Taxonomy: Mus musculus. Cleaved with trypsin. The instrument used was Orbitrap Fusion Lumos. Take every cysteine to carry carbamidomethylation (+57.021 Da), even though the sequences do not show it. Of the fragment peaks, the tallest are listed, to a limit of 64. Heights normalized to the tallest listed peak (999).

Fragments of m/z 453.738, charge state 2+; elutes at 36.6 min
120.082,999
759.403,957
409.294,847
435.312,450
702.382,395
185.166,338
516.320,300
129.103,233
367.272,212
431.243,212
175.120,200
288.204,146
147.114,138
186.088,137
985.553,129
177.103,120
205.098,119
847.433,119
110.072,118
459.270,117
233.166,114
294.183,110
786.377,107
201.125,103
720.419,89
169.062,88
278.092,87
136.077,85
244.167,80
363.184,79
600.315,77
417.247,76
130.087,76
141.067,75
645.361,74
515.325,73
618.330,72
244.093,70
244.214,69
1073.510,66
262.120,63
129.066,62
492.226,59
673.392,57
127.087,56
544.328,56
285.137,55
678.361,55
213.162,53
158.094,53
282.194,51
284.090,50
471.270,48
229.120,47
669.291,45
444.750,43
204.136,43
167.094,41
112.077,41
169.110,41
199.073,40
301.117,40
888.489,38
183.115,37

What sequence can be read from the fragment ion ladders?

In neutral form, the 2+ precursor at m/z 453.738 has a mass of 905.461 Da.

y ions: C-terminus first, starting mass water plus a proton (19.018):
y1 175.120: +156.102 = R
y2 288.204: +113.084 = L/I
y3 417.247: +129.043 = E
y4 516.320: +99.073 = V
y5 645.361: +129.041 = E
y6 702.382: +57.021 = G
y7 759.403: +57.021 = G
Intact peptide (MH+) less the final y ion: 147.07 = F

b ions: N-terminus first, starting mass one proton (1.007):
b2 205.098: +204.091 = a gap, perhaps F + G
b3 262.120: +57.022 = G

We match the spectrum to FGGEVELR, calculated mass 905.461 Da. Note that the steps do not separate L from I.

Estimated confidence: confident
Identified fragments:
F immonium	120.082
y1-NH3	158.094
y1	175.120
a2	177.103
b2	205.098
int GGE	244.093
b3	262.120
y2	288.204
y3	417.247
y4	516.320
y5	645.361
y6	702.382
y7	759.403